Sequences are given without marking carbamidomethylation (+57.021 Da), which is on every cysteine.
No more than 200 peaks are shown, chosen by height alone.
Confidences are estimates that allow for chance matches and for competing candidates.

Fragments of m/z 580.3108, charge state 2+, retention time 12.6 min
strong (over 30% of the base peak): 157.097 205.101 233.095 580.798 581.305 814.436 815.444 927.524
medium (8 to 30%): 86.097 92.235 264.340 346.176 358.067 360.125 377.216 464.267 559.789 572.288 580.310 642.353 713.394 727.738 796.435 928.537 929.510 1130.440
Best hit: TMITAEHTKK
Assignment confidence: highly likely, 90%
Modifications: none
Formula: C49H86N14O16S
Share of listed intensity explained: 60%
Cleavages seen: 4 of 9
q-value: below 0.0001
Protein: 8-amino-7-ketopelargonate synthase (BATR1942_06300, A0ABM5LWI7)
Protein positions: 363-372
Observed mass: 1158.607 Da
Residues the ladder does not order: T1-M2, E6-K10
Labelled peaks:
- immonium L/I, 86.10
- a2, 205.10
- b2, 233.10
- b3, 346.18
- y8 2+, 464.27
- p 2+, 580.31
- y5, 642.35
- y6, 713.39
- y7-H2O, 796.44
- y7, 814.44
- y7 13C, 815.44
- y8, 927.52

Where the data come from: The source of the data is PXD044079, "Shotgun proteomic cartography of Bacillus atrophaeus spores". Sample source (organism): Bacillus atrophaeus ATCC 9372. Conditions of this sample: strain: ATCC 9372; material: spores; extract: SDS-PAGE single band, trypsin digest. The sample was digested using trypsin. MS instrument: Q Exactive HF.